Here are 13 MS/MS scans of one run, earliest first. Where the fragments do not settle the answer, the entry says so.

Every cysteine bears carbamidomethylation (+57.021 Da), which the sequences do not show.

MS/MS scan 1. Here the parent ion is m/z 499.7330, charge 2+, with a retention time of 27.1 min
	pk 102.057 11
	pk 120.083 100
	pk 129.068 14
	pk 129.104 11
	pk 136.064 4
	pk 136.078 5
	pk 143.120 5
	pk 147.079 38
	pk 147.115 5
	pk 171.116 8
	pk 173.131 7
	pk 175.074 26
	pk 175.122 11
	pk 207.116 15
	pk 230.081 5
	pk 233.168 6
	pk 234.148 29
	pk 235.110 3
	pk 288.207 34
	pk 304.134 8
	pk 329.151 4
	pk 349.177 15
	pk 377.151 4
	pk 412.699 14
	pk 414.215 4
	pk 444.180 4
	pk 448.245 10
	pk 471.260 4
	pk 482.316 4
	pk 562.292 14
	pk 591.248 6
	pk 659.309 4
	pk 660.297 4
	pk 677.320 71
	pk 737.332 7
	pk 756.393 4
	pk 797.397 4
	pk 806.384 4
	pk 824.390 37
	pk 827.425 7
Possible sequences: {"SSFN(deam)NVDSK": "98%"}
Calculated mass: 997.4353 Da; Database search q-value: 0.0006
Peak assignments: y1 (147.115) | y2 (234.148) | y3 (349.177) | y4 (448.245) | y5 (562.292) | y6 (677.320) | y7 (824.390) | y7(2+) (412.699) | b2 (175.074) | y1-H2O (129.104) | y6-H2O (659.309) | y6-NH3 (660.297) | y7-H2O (806.384) | b3-H2O (304.134) | a2 (147.079) | int. SF-CO (207.116) | int. N(deam)N (230.081) | int. SF (235.110) | int. N(deam)NV (329.151) | int. FN(deam)N (377.151) | int. N(deam)NVD (444.180) | Imm-F (120.083)

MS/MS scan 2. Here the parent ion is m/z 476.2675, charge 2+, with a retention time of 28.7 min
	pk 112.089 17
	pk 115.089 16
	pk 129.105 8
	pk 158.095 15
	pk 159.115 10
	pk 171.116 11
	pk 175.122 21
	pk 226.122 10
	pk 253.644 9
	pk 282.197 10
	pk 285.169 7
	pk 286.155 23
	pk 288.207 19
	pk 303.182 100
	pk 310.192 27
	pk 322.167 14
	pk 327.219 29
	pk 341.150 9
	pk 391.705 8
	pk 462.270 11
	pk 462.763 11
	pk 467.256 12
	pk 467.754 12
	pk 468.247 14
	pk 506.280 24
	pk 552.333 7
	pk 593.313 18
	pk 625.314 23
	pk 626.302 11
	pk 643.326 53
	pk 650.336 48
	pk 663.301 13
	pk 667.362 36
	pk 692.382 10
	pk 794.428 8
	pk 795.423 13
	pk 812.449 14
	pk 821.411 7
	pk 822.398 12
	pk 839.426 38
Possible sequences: {"REGHPSLR": "50%"}
Peak assignments: y1 (175.122) | y2 (288.207) | y7 (795.423) | b2 (286.155) | y1-NH3 (158.095) | precursor-H2O(2+) (467.256) | precursor-NH3(2+) (467.754)

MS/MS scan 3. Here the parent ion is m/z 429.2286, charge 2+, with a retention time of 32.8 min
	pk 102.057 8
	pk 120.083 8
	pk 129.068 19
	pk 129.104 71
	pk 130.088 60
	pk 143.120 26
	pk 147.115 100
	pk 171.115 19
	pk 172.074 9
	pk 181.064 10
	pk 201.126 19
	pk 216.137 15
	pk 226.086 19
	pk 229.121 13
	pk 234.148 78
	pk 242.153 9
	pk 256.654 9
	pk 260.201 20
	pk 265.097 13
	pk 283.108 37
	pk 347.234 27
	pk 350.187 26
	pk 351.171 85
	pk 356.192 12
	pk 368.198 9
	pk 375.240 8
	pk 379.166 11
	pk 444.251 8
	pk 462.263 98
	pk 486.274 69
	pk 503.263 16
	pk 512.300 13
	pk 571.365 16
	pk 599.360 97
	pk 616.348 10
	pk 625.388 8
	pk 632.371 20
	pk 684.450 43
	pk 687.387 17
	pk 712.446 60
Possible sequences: {"(pyro)-ENGIDLSK": "75%"}
Peak assignments: y1 (147.115) | y2 (234.148) | y3 (347.234) | y4 (462.263) | y6 (632.371) | b2 (226.086) | b3 (283.108) | y1-H2O (129.104) | y1-NH3 (130.088) | y2-H2O (216.137) | y4-H2O (444.251) | b3-H2O (265.097) | b4-NH3 (379.166) | int. GI-CO (143.120) | int. GI (171.115) | int. NG (172.074) | int. LS (201.126) | int. ID (229.121) | Imm-E (102.057)

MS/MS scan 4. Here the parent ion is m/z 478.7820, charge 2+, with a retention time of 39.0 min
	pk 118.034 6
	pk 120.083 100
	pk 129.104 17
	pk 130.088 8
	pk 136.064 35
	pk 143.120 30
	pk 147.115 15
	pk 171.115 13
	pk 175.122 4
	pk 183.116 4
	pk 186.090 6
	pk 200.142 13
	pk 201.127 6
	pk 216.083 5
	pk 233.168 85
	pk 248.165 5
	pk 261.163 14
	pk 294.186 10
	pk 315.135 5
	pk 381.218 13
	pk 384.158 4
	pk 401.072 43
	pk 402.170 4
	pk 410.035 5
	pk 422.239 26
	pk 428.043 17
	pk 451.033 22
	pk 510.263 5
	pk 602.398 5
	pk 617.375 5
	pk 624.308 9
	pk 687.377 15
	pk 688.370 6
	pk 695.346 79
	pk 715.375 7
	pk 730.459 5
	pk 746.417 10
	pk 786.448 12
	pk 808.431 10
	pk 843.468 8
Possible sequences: {"GLVS(-h2o)EIQTK": "20%", "GLVSE(-h2o)IQTK": "15%"}
Too few site-determining ions to place the modification firmly.
Peak assignments (top candidate): y1 (147.115) | y2 (248.165) | y6 (687.377) | y7 (786.448) | b2 (171.115) | y1-H2O (129.104) | y1-NH3 (130.088) | a2 (143.120)

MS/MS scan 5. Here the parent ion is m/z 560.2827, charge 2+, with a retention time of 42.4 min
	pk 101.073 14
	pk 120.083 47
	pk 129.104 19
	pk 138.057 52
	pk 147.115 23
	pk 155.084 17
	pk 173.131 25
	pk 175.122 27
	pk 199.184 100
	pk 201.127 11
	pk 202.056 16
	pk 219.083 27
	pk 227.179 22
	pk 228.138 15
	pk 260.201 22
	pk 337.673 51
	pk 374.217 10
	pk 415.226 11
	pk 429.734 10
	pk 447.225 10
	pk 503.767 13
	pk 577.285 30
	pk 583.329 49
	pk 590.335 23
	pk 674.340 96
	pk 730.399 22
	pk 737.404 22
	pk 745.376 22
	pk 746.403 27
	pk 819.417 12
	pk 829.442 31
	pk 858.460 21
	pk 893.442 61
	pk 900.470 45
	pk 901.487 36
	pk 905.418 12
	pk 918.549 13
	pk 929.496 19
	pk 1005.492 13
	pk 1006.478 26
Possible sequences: {"AM(ox)YFSASGLR with an M+1 precursor": "70%"}
Peak assignments: y1 (175.122) | y6 (590.335) | y7 (737.404) | y8 (900.470) | b2 (219.083) | b2-CH4SO (155.084) | Imm-F (120.083)

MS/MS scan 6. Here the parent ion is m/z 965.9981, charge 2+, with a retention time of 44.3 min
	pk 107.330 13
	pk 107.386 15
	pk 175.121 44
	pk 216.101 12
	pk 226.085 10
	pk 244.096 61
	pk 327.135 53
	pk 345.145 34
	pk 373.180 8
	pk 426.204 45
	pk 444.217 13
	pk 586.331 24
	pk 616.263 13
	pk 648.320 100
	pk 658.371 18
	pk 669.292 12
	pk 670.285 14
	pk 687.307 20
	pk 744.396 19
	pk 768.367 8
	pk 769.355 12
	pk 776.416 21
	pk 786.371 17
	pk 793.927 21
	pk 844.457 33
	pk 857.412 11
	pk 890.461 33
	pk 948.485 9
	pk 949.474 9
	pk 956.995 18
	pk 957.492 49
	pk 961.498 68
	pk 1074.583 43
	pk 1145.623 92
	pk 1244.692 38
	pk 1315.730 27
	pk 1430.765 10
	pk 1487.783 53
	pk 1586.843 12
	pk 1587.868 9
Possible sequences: {"NETVGN(deam)AVALANKPNFDR": "99%"}
Calculated mass: 1929.9545 Da; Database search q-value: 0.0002
Peak assignments: y1 (175.121) | y5 (648.320) | y6 (776.416) | y7 (890.461) | y8 (961.498) | y9 (1074.583) | y10 (1145.623) | y11 (1244.692) | y12 (1315.730) | y12(2+) (658.371) | y13 (1430.765) | y14 (1487.783) | y14(2+) (744.396) | y15 (1586.843) | y15(2+) (793.927) | y16(2+) (844.457) | b2 (244.096) | b3 (345.145) | b4 (444.217) | b6 (616.263) | b7 (687.307) | b8 (786.371) | b9 (857.412) | b2-H2O (226.085) | b3-H2O (327.135) | b4-H2O (426.204) | b7-H2O (669.292) | b8-H2O (768.367) | a2 (216.101) | precursor-H2O(2+) (956.995) | precursor-NH3(2+) (957.492) | int. TVGN(deam) (373.180)

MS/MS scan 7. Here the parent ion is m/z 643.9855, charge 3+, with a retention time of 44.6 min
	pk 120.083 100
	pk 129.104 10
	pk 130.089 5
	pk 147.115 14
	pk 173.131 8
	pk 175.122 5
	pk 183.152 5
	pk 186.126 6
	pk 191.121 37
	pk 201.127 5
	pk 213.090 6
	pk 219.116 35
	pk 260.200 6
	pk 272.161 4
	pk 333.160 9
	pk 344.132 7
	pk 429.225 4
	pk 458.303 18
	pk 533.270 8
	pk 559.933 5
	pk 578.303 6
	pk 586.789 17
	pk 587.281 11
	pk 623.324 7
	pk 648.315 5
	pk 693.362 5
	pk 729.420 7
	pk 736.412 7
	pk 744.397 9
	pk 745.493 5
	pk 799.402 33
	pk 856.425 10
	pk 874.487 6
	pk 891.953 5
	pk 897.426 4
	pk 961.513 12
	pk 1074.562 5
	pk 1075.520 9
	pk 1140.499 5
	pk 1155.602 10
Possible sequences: {"FANPDMVGHSGMVEPTIK": "99%"}
Calculated mass: 1928.9125 Da; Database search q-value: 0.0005
Peak assignments: y1 (147.115) | y2 (260.200) | y4 (458.303) | y8 (874.487) | y9 (961.513) | y11 (1155.602) | y11(2+) (578.303) | y13(2+) (693.362) | y15(2+) (799.402) | y15(3+) (533.270) | y16(2+) (856.425) | b2 (219.116) | b3 (333.160) | y1-H2O (129.104) | y1-NH3 (130.089) | a2 (191.121) | int. PD (213.090) | int. PDM (344.132) | Imm-F (120.083)

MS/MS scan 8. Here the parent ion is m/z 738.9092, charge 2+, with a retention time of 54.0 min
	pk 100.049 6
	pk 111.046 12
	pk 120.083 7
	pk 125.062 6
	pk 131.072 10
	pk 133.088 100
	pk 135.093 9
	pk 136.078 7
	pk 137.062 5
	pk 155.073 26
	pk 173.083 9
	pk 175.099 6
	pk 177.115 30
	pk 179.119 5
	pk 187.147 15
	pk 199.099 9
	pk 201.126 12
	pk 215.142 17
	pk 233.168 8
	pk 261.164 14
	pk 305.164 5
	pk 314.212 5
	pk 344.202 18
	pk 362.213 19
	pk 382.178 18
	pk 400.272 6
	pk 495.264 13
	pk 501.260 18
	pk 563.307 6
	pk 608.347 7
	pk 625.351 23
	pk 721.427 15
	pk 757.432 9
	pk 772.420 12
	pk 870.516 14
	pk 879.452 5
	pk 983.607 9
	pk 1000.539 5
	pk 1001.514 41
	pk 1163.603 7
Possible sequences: {"TIVYDIFPPQQR": "85%"}
Calculated mass: 1475.7773 Da; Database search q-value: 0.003
Peak assignments: y5 (625.351) | y6 (772.420) | y8 (1000.539) | y9 (1163.603) | b2 (215.142) | b3 (314.212) | a2 (187.147) | Imm-F (120.083) | Imm-Y (136.078)

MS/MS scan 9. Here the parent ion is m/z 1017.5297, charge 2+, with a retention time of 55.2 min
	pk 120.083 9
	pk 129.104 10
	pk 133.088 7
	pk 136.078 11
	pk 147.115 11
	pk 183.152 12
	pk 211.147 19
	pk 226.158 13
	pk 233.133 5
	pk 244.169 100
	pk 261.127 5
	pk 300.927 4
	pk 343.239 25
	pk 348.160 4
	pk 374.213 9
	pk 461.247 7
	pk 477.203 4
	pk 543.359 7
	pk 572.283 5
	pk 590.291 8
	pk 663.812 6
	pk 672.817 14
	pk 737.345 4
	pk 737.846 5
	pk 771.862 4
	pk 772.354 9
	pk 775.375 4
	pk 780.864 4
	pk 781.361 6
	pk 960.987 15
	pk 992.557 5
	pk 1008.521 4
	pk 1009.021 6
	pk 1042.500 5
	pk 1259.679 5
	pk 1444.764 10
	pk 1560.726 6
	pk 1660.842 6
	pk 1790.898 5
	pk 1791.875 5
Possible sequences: {"LPYSEGQD(-h2o)GISNTFSIVPK": "85%"}
Calculated mass: 2033.0106 Da; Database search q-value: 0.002
Peak assignments: y1 (147.115) | y2 (244.169) | y3 (343.239) | y5 (543.359) | y9 (992.557) | y12 (1259.679) | y14 (1444.764) | y16 (1660.842) | y18(2+) (960.987) | b2 (211.147) | b3 (374.213) | b4 (461.247) | b5 (590.291) | b7 (775.375) | b10 (1042.500) | b17 (1790.898) | y1-H2O (129.104) | y2-H2O (226.158) | b5-H2O (572.283) | b15-H2O (1560.726) | a2 (183.152) | precursor-H2O(2+) (1008.521) | precursor-NH3(2+) (1009.021) | int. PY-CO (233.133) | int. PY (261.127) | int. PYS (348.160) | int. PYSE (477.203) | Imm-F (120.083) | Imm-Y (136.078)

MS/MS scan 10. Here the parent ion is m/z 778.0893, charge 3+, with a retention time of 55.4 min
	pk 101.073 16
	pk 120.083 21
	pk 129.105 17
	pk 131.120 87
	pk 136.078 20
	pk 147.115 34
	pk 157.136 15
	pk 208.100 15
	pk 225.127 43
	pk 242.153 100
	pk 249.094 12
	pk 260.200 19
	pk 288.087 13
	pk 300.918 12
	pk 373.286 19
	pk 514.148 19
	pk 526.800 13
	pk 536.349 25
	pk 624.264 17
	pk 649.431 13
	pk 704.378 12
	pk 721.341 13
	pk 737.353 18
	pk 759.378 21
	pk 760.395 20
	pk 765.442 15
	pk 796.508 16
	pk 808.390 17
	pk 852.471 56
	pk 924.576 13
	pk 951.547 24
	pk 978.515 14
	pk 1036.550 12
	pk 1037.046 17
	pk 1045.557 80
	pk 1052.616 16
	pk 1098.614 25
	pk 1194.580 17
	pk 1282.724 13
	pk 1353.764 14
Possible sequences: {"LQPTQHCIATEQQFLYLIK with an M+1 precursor": "99%"}
Calculated mass: 2330.2093 Da; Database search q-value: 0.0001
Peak assignments: y1 (147.115) | y2 (260.200) | y3 (373.286) | y4 (536.349) | y5 (649.431) | y6 (796.508) | y7 (924.576) | y10 (1282.724) | y11 (1353.764) | y17(2+) (1045.557) | b2 (242.153) | y1-H2O (129.105) | y17-H2O(2+) (1036.550) | y17-NH3(2+) (1037.046) | b2-NH3 (225.127) | b13-H2O(2+) (759.378) | int. PTQHC (624.264) | int. PTQHCI (737.353) | Imm-Q (101.073) | Imm-F (120.083) | Imm-Y (136.078)

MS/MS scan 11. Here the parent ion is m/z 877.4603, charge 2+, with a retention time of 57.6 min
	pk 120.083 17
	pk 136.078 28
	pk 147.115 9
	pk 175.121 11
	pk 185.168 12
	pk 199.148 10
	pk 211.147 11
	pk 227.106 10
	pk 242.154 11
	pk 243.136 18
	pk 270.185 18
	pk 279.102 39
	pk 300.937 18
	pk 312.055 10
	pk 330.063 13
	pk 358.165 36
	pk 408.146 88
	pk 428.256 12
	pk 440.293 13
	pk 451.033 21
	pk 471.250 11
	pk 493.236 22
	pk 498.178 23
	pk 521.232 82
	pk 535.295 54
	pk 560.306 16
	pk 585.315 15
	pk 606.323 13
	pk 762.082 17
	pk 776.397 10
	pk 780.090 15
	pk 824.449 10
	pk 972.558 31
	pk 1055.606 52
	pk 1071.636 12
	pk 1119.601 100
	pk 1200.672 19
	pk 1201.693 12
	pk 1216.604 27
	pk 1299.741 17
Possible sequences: {"YDELIPLM(ox)VQPGSFK with an M+1 precursor": "85%"}
Calculated mass: 1751.8804 Da; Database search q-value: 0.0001
Peak assignments: y1 (147.115) | y5 (535.295) | y10 (1119.601) | y10(2+) (560.306) | b2 (279.102) | b3 (408.146) | b4 (521.232) | y10-CH4SO (1055.606) | a4 (493.236) | int. IP (211.147) | int. EL (243.136) | int. DEL (358.165) | int. DELI (471.250) | int. PLM(ox)VQ (585.315) | Imm-F (120.083) | Imm-Y (136.078)

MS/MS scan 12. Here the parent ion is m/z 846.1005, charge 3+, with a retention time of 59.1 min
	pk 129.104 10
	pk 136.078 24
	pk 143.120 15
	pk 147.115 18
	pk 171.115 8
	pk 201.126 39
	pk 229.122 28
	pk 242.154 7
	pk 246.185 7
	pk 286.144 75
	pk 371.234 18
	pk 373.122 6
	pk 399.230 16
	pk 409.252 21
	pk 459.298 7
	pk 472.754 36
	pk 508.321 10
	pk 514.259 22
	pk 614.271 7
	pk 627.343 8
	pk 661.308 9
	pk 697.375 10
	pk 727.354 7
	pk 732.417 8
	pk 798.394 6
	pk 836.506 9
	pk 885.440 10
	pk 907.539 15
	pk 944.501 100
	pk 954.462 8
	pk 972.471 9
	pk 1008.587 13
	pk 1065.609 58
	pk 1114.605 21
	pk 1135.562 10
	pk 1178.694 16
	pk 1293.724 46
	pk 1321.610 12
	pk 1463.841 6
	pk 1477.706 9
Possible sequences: {"EGLHFIGMSYEGVGIPDCIQLAK with an M+2 precursor": "90%"}
Calculated mass: 2533.2345 Da; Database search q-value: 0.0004
Peak assignments: y1 (147.115) | y4 (459.298) | y6 (732.417) | y8 (944.501) | y8(2+) (472.754) | y10 (1114.605) | b6 (697.375) | b8 (885.440) | b9 (972.471) | b12 (1321.610) | b12(2+) (661.308) | b14 (1477.706) | y1-H2O (129.104) | y2-NH3 (201.126) | y12-NH3(2+) (627.343) | b9-H2O (954.462) | int. GL-CO (143.120) | int. GL (171.115) | int. IQ (242.154) | int. EGV (286.144) | int. PDC (373.122) | int. PDCIQ (614.271) | int. PDCIQL (727.354) | Imm-Y (136.078)

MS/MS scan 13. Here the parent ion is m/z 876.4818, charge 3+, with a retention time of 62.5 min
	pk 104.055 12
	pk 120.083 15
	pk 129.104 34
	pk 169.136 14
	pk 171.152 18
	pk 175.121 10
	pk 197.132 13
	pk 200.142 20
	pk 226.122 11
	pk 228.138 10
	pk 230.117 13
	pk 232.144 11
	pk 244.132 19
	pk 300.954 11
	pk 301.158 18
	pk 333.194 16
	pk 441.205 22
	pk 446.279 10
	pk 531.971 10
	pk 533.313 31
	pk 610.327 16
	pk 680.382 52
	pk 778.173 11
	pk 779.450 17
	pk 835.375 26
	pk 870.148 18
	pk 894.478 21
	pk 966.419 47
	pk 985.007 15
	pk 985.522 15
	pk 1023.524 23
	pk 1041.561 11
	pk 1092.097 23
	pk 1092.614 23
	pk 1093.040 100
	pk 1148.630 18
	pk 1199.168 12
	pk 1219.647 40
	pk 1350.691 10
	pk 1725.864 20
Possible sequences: {"QTTITLEQELAHINAYLALEQAR with an M+1 precursor": "80%"}
Peak assignments: y1 (175.121) | y17(2+) (985.007) | y18(2+) (1041.561) | y19(2+) (1092.097) | y20(2+) (1148.630) | y21(2+) (1199.168) | b2 (230.117) | precursor-H2O(3+) (870.148)

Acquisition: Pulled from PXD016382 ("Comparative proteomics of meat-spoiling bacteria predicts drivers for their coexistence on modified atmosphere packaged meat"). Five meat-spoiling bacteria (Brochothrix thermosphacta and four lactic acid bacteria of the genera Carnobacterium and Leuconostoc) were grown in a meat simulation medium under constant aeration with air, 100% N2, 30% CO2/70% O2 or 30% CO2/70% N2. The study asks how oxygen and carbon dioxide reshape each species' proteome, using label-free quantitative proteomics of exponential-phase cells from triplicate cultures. Experimental condition: material: bacterial cells; medium: meat simulation medium; time: exponential growth phase. Digestion was done with trypsin. These are HCD spectra acquired on Q Exactive HF-X.